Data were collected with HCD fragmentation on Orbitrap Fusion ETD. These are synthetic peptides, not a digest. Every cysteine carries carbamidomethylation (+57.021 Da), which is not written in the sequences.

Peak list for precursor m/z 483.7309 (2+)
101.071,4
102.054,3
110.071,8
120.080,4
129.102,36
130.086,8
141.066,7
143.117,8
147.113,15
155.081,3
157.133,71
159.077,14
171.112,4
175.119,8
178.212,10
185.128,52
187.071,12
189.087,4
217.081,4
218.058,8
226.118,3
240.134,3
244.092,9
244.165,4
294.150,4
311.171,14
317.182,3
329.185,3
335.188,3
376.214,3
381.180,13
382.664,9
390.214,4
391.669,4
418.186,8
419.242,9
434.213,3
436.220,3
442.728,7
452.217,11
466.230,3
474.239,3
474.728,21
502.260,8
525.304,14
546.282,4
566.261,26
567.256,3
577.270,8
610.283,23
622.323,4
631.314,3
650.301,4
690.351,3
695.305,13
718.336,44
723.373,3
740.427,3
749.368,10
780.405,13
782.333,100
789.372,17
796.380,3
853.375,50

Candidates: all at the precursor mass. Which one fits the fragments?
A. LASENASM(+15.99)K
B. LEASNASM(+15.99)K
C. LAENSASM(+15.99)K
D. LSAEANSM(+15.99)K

LASENASM(+15.99)K, candidate A. Looking at matched b and y ions, we get 10 for A, 6 for B, 8 for C and 6 for D.

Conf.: 99%
Explained peaks: {"Imm-E": 102.054, "y1-H2O": 129.102, "y1-NH3": 130.086, "int(AS-H2O)": 141.066, "y1": 147.113, "a2": 157.133, "int(AS)": 159.077, "b2": 185.128, "int(SE-CO)": 189.087, "int(SE)": 217.081, "int(EN)": 244.092, "a3": 244.165, "y2": 294.150, "y3-CH4SO": 317.182, "y3": 381.180, "y7-H2O^2": 382.664, "y7^2": 391.669, "y8-H2O^2": 418.186, "y4-H2O": 434.213, "y4": 452.217, "p-H2O^2": 474.728, "y5-CH4SO": 502.260, "y5": 566.261, "y5 iso1": 567.256, "y6": 695.305, "y7-CH4SO": 718.336, "y7": 782.333, "y8-CH4SO": 789.372, "y8": 853.375}